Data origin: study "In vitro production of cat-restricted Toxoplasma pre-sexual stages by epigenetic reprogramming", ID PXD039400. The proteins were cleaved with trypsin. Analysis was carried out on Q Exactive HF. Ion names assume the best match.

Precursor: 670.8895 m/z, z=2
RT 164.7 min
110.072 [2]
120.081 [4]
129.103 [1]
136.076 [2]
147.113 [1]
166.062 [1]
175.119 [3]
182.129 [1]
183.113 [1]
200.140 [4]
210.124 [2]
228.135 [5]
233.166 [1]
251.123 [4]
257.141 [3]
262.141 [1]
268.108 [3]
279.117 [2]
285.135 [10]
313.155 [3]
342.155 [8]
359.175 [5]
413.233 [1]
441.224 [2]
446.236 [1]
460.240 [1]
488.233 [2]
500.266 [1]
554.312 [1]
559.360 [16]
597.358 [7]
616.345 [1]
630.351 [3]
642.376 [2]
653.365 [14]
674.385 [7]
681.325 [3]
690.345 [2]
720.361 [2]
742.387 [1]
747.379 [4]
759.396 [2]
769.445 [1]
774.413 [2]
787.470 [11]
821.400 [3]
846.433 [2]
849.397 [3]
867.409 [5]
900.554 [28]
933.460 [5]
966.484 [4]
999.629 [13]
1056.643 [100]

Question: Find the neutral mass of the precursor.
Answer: The neutral mass is 1339.764 Da, from (m/z − 1.00728) × 2.

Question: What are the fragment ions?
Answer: 175.119 [y1 +R] | 559.360 [y5] | 674.385 [y6 +D] | 787.470 [y7 +I] | 900.554 [y8 +L] | 999.629 [y9 +V] | 1056.643 [y10 +G] | 597.358 [y11(2+) +H] | 285.135 [b2 +FH] | 342.155 [b3 +G] | 441.224 [b4 +V] | 554.312 [b5 +L] | 257.141 [a2] | 413.233 [a4] | 110.072 [H immonium] | 120.081 [F immonium]

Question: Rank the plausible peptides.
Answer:
#1 FHGVLIDTGLLR	0.99

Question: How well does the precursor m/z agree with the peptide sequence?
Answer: The error is +2.4 ppm relative to the theoretical m/z of 670.8879.

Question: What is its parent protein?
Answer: GMP synthase [glutamine-hydrolyzing] (BN1205_025130, A0A0F7UX22, Toxoplasma gondii), residues 295 to 306 (other genes whose proteins hold it: 1).

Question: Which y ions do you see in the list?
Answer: y1, y5, y6, y7, y8, y9, y10 and y11.